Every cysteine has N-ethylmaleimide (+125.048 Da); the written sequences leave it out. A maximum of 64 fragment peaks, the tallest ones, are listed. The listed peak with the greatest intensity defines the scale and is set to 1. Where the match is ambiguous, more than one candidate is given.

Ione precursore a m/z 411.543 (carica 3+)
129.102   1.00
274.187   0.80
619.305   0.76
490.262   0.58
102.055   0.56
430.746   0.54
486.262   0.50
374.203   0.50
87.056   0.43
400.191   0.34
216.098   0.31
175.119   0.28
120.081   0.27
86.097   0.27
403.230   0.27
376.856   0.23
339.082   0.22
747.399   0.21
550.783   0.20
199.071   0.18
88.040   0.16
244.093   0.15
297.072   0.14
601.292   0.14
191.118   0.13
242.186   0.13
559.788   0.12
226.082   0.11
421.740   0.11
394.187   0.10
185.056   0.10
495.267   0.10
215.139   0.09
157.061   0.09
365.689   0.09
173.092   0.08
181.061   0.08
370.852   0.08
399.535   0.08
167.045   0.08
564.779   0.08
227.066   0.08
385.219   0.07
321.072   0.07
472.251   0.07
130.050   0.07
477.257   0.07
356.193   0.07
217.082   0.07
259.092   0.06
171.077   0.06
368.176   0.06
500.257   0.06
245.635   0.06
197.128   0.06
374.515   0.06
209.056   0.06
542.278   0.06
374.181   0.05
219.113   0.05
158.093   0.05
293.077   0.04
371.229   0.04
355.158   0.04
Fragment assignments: 175.119 y1, 274.187 y2, 403.230 y3, 490.262 y4, 245.635 y4++, 619.305 y5, 747.399 y6, 374.203 y6++, 430.746 y7++, 495.267 y8++, 559.788 y9++, 244.093 b2, 158.093 y1-NH3, 385.219 y3-H2O, 472.251 y4-H2O, 601.292 y5-H2O, 365.689 y6-NH3++, 421.740 y7-H2O++, 486.262 y8-H2O++, 550.783 y9-H2O++, 226.082 b2-H2O, 227.066 b2-NH3, 87.056 a1, 216.098 a2, 199.071 int ES-H2O, 217.082 int ES, 242.186 int LK, 259.092 int EE, 371.229 int ELK, 86.097 imm L/I, 102.055 imm E
Call: NEELKESEVR (99%)
Mods: none; Chemical formula: C50H85N15O21; Calculated monoisotopic mass: 1231.6044 Da; Backbone bonds with an ion: 9 of 9; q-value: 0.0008; Measured neutral mass: 1231.607 Da; Cleavage: one end was not made by the enzyme

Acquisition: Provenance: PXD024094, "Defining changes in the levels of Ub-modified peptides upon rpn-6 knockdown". The material is from Caenorhabditis elegans. The enzyme used for digestion was trypsin. The instrument was Q Exactive HF, and the fragmentation method was HCD.